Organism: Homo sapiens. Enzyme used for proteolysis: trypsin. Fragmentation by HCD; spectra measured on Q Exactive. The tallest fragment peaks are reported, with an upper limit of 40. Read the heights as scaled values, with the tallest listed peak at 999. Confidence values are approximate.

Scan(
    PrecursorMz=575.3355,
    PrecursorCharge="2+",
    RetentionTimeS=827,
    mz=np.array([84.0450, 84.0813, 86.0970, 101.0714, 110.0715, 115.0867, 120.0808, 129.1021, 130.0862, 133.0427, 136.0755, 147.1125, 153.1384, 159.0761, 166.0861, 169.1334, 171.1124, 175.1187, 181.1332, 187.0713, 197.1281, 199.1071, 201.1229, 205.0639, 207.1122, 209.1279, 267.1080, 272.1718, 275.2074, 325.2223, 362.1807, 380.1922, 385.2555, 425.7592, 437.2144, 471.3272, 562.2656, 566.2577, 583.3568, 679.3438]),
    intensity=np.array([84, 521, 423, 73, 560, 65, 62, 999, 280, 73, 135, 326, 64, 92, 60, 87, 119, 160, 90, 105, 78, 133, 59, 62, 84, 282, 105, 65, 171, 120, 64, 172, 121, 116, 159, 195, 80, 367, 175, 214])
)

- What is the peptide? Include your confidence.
  DALHEIPVKK
Assignment confidence: 0.99

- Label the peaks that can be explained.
  - imm E-18, 84.05
- imm K-17, 84.08
- imm L/I, 86.10
- imm H, 110.07
- y1-18, 129.10
- y1-17, 130.09
- y1, 147.11
- a2, 159.08
- internal PV-28, 169.13
- b2, 187.07
- internal PV, 197.13
- internal HE, 267.11
- y2, 275.21
- internal PVK, 325.22
- internal LHE-18, 362.18
- internal LHE, 380.19
- y7^2, 425.76
- b4, 437.21
- y4, 471.33
- b5, 566.26
- b6, 679.34

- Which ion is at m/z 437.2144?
  Ion b4 is the peak at m/z 437.2144: the first 4 residues (DALH), charge 1+.